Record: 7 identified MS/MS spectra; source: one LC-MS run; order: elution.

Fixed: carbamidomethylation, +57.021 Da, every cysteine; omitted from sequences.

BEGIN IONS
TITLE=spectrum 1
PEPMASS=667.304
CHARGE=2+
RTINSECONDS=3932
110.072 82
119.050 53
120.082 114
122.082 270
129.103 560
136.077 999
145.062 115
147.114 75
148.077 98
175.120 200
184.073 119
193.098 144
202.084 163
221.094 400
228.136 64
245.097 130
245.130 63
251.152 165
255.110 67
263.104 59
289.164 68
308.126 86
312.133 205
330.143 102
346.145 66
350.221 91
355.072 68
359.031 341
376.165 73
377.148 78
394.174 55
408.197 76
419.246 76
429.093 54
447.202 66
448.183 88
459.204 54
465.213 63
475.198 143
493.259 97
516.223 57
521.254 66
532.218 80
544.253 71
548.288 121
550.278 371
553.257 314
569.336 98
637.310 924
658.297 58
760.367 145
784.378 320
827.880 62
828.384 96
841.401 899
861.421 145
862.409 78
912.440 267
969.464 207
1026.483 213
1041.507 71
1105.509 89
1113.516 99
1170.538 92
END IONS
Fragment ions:
ion	m/z
y1 +R	175.12
y2 +N	289.16
y4 +GF	493.26
y5 +G	550.28
y6 +S	637.31
y7 +F	784.38
y8 +G	841.40
y9 +A	912.44
y10 +G	969.46
y11 +G	1026.48
y12 +S	1113.52
y13 +G	1170.54
b2 +YG	221.09
b3 +S	308.13
b6-H2O	475.20
b7-H2O	532.22
a2	193.10
parent-H2O++	658.30
GS internal	145.06
GSG-H2O internal	184.07
GSG internal	202.08
GGFN internal	376.17
F immonium	120.08
Y immonium	136.08
Possible identities:
1) YGSGGAGFSGGFNR (0.99)
Theoretical neutral mass: 1332.5847 Da

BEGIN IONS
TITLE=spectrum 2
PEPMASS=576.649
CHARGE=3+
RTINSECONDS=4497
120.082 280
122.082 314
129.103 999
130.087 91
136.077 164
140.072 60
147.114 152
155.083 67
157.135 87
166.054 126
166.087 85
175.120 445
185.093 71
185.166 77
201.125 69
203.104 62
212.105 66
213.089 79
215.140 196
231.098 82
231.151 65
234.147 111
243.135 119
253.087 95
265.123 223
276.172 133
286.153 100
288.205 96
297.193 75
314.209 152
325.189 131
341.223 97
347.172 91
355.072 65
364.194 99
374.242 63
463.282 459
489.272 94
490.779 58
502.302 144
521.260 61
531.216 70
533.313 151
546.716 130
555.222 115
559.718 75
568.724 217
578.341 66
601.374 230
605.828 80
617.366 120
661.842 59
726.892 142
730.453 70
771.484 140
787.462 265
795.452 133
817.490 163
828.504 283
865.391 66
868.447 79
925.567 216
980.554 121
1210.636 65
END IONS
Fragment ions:
ion	m/z
y1 +K	147.11
y3 +NL	374.24
y4 +D	489.27
y5 +K	617.37
y6 +L	730.45
y7 +S	817.49
y8 +Y	980.55
y8++	490.78
y10 +TE	1210.64
y10++	605.83
y12++ +LE	726.89
b2 +FK	276.17
y1-H2O	129.10
y1-NH3	130.09
y11-NH3++	661.84
F immonium	120.08
Y immonium	136.08
Possible identities:
1) FKLETEYSLKDNLK (0.99)
Theoretical neutral mass: 1726.9142 Da

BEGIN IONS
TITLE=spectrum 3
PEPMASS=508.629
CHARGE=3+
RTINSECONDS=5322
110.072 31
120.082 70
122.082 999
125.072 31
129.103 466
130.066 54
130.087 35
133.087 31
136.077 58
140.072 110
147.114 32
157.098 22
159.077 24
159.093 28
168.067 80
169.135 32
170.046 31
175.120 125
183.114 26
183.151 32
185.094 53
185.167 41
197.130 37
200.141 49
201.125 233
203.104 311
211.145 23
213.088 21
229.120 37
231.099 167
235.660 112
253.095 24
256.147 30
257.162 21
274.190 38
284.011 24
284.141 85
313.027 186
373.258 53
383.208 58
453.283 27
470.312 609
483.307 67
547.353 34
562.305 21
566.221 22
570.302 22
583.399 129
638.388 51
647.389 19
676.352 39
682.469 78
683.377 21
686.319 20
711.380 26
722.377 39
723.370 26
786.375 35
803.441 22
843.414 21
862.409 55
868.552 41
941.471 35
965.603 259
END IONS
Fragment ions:
ion	m/z
y1 +R	175.12
y2 +V	274.19
y3 +V	373.26
y4 +P	470.31
y4++	235.66
y5 +L	583.40
y6 +V	682.47
y7 +W	868.55
y8 +P	965.60
y8++	483.31
y9++ +K	547.35
y11++ +EA	647.39
b2 +TE	231.10
b8	941.47
y2-NH3	257.16
y4-NH3	453.28
y11-H2O++	638.39
b2-H2O	213.09
a2	203.10
PWV internal	383.21
W immonium	159.09
Possible identities:
1) TEEAKPWVLPVVR (0.99)
Theoretical neutral mass: 1522.8508 Da

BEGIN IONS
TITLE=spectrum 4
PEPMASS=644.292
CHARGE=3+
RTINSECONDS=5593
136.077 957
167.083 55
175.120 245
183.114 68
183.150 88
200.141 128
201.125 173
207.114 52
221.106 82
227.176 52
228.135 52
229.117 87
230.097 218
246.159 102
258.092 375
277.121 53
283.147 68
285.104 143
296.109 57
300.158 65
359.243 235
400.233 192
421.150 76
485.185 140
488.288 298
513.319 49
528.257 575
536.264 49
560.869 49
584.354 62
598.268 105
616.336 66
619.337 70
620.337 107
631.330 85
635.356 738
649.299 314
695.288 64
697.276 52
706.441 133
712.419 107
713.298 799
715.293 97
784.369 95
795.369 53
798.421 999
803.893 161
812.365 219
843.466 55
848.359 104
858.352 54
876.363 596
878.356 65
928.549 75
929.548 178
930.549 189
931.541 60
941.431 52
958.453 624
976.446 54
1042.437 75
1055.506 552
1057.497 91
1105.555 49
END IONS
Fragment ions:
ion	m/z
y1 +R	175.12
y2 +A	246.16
y3 +I	359.24
y4 +E	488.29
y5 +F	635.36
y6 +Y	798.42
y7 +C	958.45
y8 +P	1055.51
y8++	528.26
b2 +HM[Oxidation]	285.10
b4 +AE	485.19
b5 +L	598.27
b6 +D	713.30
b7 +Y	876.36
y7-NH3	941.43
b2-CH4SO	221.11
b6-CH4SO	649.30
b6-H2O	695.29
b7-CH4SO	812.37
b7-H2O	858.35
PC-CO internal	230.10
PC internal	258.09
FE internal	277.12
Y immonium	136.08
Possible identities:
1) HM[Oxidation]AELDYPCYFEIAR (0.98)
Theoretical neutral mass: 1929.8390 Da

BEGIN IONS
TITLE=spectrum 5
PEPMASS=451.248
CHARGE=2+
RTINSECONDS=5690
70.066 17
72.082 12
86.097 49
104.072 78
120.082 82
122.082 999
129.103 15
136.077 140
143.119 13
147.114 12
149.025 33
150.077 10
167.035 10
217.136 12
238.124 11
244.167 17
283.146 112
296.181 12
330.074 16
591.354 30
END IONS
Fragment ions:
ion	m/z
y1 +K	147.11
y5	591.35
y5++	296.18
y1-H2O	129.10
a2	283.15
P immonium	70.07
V immonium	72.08
F immonium	120.08
Y immonium	136.08
Possible identities:
1) YFPFTVK (0.85)
2) another sequence or form (0.15)
Theoretical neutral mass: 900.4745 Da

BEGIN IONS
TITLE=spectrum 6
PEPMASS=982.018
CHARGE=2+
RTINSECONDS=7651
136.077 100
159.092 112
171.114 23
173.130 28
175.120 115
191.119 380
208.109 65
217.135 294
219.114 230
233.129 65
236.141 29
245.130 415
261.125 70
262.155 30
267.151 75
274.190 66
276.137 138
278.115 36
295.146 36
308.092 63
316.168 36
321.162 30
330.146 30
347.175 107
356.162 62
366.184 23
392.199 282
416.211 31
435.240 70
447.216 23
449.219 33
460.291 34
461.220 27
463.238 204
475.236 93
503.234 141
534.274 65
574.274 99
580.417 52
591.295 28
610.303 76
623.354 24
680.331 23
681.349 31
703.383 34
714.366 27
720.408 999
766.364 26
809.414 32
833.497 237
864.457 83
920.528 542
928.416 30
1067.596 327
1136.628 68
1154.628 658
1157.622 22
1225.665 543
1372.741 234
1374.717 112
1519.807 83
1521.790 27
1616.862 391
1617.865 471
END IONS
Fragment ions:
ion	m/z
y1 +R	175.12
y2 +V	274.19
y4 +SV	460.29
y5 +Y	623.35
y6 +P	720.41
y7 +L	833.50
y8 +S	920.53
y9 +F	1067.60
y10 +S	1154.63
y11 +A	1225.67
y12 +F	1372.74
y13 +F	1519.81
y14 +P	1616.86
b2 +AF	219.11
b3 +Q	347.18
b5 +PF	591.30
y6-NH3	703.38
y10-H2O	1136.63
y15-NH3++	864.46
b3-NH3	330.15
b5-NH3	574.27
a2	191.12
PF-CO internal	217.14
PY-CO internal	233.13
PF internal	245.13
PY internal	261.13
FF-CO internal	267.15
FQ internal	276.14
FF internal	295.15
FFA internal	366.18
PFF internal	392.20
PFFA internal	463.24
Y immonium	136.08
y14 iso1	1617.87
Possible identities:
1) AFQPFFASFSLPYSVVR (0.99)
Theoretical neutral mass: 1962.0040 Da

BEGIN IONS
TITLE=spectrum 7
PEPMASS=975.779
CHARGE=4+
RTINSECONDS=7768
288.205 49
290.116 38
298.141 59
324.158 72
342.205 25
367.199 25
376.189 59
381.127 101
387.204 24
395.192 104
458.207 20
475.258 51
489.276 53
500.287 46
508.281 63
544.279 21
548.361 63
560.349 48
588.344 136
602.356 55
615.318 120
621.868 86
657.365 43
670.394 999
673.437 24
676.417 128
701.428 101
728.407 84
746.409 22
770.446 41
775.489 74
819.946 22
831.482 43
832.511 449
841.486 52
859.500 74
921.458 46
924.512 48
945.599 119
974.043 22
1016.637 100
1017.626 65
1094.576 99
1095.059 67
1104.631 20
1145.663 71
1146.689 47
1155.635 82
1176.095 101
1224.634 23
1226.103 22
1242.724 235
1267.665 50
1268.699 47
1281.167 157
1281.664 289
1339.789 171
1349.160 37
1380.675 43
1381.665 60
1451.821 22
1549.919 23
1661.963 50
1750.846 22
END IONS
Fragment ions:
ion	m/z
y2 +LR	288.21
y4 +FL	548.36
y5 +Q	676.42
y6 +V	775.49
y7 +G	832.51
y8 +L	945.60
y9 +A	1016.64
y10 +E	1145.66
y11 +P	1242.72
y11++	621.87
y12 +P	1339.79
y12++	670.39
y14 +PL	1549.92
b3 +YGC	381.13
b15	1750.85
b19++	1094.58
b20++ +Y	1176.10
b21++ +P	1224.63
b22++ +L	1281.17
PEA internal	298.14
PPE internal	324.16
PPEA internal	395.19
PPEAL internal	508.28
b22++ iso1	1281.66
Possible identities:
1) YGCFSVGEPFLSIHRPLNLYPLPPEALGVQFLLR (0.90)
Theoretical neutral mass: 3899.0597 Da

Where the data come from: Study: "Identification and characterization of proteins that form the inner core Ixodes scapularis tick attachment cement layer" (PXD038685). Organisms in this study: Ixodes scapularis and Oryctolagus cuniculus. Recorded for this sample: extract: urea protein extract, trypsin digest. Proteins were digested with trypsin. Instrument: Q Exactive HF.